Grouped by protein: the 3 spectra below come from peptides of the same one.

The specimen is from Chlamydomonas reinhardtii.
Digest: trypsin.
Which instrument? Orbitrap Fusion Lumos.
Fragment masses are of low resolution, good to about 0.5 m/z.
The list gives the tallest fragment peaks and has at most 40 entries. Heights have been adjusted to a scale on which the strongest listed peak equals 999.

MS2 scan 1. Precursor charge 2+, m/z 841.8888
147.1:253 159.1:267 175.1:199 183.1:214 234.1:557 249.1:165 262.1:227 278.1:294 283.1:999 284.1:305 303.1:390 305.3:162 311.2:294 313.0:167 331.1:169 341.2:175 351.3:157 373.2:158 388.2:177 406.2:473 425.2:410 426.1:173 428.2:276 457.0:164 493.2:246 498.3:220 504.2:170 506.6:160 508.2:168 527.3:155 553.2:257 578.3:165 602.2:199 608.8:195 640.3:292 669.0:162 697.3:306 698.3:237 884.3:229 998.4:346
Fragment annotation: y1 +K (147.1) | y3 +GT (305.3) | y4 +T (406.2) | y5 +F (553.2) | y6 +S (640.3) | y7 +G (697.3) | y10 +DAD (998.4) | b2 +FY (311.2) | b3 +N (425.2) | y4-H2O (388.2) | a2 (283.1)
Suggested sequence: FYNFLDADGSFTGTK
P(correct): 99%

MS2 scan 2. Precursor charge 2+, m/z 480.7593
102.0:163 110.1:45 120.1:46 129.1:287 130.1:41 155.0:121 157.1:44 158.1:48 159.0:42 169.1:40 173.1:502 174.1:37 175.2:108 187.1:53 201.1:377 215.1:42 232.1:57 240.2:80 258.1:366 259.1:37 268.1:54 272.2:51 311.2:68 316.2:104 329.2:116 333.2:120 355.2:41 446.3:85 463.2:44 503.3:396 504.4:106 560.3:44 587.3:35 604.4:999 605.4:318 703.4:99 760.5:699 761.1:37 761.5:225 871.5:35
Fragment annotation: y1 +R (175.2) | y2 +G (232.1) | y3 +T (333.2) | y4 +L (446.3) | y5 +G (503.3) | y6 +T (604.4) | y7 +V (703.4) | y8 +G (760.5) | b2 +AE (201.1) | b3 +G (258.1) | y1-H2O (157.1) | y1-NH3 (158.1) | y2-NH3 (215.1) | y3-NH3 (316.2) | y6-NH3 (587.3) | y9-H2O (871.5) | b3-H2O (240.2) | a2 (173.1) | a4 (329.2) | y5 isotope (504.4) | y6 isotope (605.4)
Suggested sequence: AEGVTGLTGR
P(correct): 99%

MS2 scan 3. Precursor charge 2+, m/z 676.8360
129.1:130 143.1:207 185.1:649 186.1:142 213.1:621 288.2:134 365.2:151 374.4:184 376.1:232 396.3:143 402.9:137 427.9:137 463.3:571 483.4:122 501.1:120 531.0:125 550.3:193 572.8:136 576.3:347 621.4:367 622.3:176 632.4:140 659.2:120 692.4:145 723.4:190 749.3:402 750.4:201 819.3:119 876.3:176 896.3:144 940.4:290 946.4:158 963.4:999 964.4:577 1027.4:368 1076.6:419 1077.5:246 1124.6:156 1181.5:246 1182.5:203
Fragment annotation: y4 (376.1) | y5 +S (463.3) | y6 +L (576.3) | y7 +M(ox) (723.4) | y9 +GC(cam) (940.4) | y10 +S (1027.4) | b2 +VL (213.1) | a2 (185.1)
Suggested sequence: VLLSGC(cam)M(ox)LSGGSR
P(correct): 99%

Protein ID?
G8 domain-containing protein (CHLRE_06g279700v5, A0A2K3DPJ3).